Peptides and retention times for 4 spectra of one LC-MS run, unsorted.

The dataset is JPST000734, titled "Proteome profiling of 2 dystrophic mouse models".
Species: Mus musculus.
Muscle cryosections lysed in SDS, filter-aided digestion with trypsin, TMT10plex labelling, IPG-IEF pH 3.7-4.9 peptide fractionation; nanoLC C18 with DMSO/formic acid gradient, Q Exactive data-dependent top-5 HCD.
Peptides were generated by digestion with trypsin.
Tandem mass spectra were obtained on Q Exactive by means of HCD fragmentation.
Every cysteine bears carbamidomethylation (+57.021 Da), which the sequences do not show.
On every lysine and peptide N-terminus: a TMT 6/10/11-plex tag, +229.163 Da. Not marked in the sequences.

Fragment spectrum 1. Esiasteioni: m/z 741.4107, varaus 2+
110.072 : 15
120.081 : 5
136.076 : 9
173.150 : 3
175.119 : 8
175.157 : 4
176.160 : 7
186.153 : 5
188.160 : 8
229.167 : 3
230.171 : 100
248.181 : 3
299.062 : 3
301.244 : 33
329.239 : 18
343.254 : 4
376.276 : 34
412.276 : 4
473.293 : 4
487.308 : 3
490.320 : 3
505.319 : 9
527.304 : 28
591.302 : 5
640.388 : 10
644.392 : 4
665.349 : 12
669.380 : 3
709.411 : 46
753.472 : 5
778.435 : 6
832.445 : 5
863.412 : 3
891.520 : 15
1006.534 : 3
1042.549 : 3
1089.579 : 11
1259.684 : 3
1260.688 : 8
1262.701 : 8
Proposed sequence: VM[+15.9949]DLICEK - confident, 99%
Interpreted peaks:
cleaved tag: 230.17
a1: 301.24
b1: 329.24
y1: 376.28
b2-CH4SO: 412.28
y2-H2O: 487.31
y2: 505.32
b3-CH4SO: 527.30
b3: 591.30
b4-CH4SO: 640.39
y3: 665.35
precursor-CH4SO++: 709.41
b5-CH4SO: 753.47
y4: 778.44
y5: 891.52
b7-CH4SO: 1042.55
y7-CH4SO: 1089.58
Retention time: 45.4 min

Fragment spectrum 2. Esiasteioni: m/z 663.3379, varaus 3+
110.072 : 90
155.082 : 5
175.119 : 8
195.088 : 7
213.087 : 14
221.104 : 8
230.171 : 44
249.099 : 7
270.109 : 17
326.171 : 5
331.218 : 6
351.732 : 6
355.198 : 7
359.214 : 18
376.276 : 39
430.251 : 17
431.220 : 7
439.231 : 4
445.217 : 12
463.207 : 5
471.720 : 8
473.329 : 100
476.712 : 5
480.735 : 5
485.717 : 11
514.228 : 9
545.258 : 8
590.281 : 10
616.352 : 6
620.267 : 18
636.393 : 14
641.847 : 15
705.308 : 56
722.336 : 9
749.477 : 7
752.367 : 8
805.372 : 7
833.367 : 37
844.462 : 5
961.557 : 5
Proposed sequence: EACDQHGPDIYPK - confident, 99%
Interpreted peaks:
imm. H: 110.07
int(GP): 155.08
int(HG): 195.09
int(PD): 213.09
cleaved tag: 230.17
int(GPD): 270.11
int(PDI): 326.17
a1: 331.22
b1: 359.21
y1: 376.28
b2: 430.25
y2: 473.33
b6-H2O++: 476.71
b6++: 485.72
b7++: 514.23
b3: 590.28
b9++: 620.27
y3: 636.39
b4: 705.31
y4: 749.48
a5: 805.37
b5: 833.37
y6: 961.56
Retention time: 31.1 min

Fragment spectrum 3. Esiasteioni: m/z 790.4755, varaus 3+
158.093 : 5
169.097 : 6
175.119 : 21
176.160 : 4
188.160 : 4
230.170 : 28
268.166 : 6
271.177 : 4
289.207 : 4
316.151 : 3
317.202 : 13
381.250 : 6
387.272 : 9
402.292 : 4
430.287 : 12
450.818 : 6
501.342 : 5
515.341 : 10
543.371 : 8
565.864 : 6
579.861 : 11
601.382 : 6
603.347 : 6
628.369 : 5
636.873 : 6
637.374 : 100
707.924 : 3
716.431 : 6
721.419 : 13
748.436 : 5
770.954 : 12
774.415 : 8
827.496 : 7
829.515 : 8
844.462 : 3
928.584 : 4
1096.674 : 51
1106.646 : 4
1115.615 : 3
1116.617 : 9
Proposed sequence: SLLKEEDPAVLISEVLR - confident, 99%
Interpreted peaks:
y1-NH3: 158.09
int(PA): 169.10
y1: 175.12
cleaved tag: 230.17
int(PAV): 268.17
y2-NH3: 271.18
a1: 289.21
int(SEV): 316.15
b1: 317.20
int(PAVL): 381.25
y3: 387.27
a2: 402.29
b2: 430.29
b4++: 450.82
b5++: 515.34
b3: 543.37
b6++: 579.86
y5: 603.35
b7-H2O++: 628.37
b7++: 637.37
y6: 716.43
b9++: 721.42
b10++: 770.95
b11++: 827.50
y7: 829.52
y8: 928.58
y10: 1096.67
Retention time: 59.1 min

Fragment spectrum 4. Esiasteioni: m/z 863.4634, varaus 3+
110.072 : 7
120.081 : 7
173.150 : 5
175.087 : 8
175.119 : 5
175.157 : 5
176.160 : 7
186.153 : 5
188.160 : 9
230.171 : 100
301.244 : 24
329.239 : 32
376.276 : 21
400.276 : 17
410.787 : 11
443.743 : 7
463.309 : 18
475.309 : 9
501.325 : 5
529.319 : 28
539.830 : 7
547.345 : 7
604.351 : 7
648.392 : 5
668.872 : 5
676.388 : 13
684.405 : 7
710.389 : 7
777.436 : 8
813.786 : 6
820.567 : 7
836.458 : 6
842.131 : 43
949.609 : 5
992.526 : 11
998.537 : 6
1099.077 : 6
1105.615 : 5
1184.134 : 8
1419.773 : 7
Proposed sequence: VAEFTTNLM[+15.9949]EEEEKSK - confident, 99%
Interpreted peaks:
imm. F: 120.08
cleaved tag: 230.17
a1: 301.24
b1: 329.24
y1: 376.28
b2: 400.28
y3++: 410.79
y2: 463.31
y4++: 475.31
a3: 501.33
b3: 529.32
y5++: 539.83
y6++: 604.35
a4: 648.39
y7++: 668.87
b4: 676.39
b5: 777.44
y3: 820.57
precursor-CH4SO+++: 842.13
y4: 949.61
b7: 992.53
b8: 1105.62
y8-CH4SO: 1419.77
Retention time: 45.7 min